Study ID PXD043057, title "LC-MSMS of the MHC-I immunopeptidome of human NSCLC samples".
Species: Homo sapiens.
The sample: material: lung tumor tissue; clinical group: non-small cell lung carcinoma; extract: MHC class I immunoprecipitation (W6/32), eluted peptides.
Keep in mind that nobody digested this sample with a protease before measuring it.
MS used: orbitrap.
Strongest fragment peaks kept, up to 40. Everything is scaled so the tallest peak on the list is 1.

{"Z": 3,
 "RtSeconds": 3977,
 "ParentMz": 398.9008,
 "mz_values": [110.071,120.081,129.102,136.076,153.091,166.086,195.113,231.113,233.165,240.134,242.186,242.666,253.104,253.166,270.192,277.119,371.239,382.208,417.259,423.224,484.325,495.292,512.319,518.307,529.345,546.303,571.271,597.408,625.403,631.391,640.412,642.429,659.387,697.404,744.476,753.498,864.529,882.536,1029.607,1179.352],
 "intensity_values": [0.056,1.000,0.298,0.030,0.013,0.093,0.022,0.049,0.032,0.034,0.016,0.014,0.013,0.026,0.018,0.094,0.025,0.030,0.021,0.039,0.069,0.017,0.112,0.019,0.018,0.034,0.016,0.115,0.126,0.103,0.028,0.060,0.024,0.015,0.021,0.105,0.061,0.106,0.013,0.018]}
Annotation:
  166.09 y1
  423.22 y3
  417.26 b3
  546.30 b4
  659.39 b5
  1029.61 b8
  277.12 y2-H2O
  233.17 a2
  518.31 a4
  631.39 a5
  242.19 int IK
  270.19 int LR
  512.32 int LREL
  120.08 immonium F
Sequence: FLRELIKEF
Estimated probability: 0.99
Alternatives: none
Mods: none
Chemical formula: C58H91N13O14
Calculated monoisotopic mass: 1193.6808 Da
Mass error: -0.2 ppm
Explained intensity: 54%
Backbone bonds with an ion: 5 of 8
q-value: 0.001
From protein: Alpha-N-acetylglucosaminidase (NAGLU, P54802)
Residues the ladder does not order: F1-R3, K7-E8